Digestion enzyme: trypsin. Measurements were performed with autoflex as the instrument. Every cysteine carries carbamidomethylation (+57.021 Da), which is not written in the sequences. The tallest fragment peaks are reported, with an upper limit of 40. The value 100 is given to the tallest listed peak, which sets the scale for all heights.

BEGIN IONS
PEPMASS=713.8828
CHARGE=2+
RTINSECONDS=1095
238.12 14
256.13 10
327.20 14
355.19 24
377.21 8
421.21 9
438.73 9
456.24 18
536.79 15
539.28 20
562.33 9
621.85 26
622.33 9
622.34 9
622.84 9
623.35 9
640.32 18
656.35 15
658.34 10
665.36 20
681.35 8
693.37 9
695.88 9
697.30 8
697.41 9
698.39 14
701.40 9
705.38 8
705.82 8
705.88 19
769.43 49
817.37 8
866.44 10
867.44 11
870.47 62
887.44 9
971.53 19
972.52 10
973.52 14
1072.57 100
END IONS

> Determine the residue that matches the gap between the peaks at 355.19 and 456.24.
Subtraction gives 101.05, which matches the residue mass of threonine (T) (101.05).

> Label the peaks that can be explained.
377.21 y3
698.39 y6
769.43 y7
870.47 y8
971.53 y9
1072.57 y10
536.79 y10^2
621.85 y12^2
665.36 y13^2
256.13 b3
355.19 b4
456.24 b5
658.34 b7
866.44 b9
656.35 y13-H2O^2
238.12 b3-H2O
539.28 b6-H2O
640.32 b7-H2O
705.38 prec-NH3^2

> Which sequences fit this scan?
PSAVTTTAHLATTR
Match confidence: very strong

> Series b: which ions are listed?
b3, b4, b5, b7 and b9.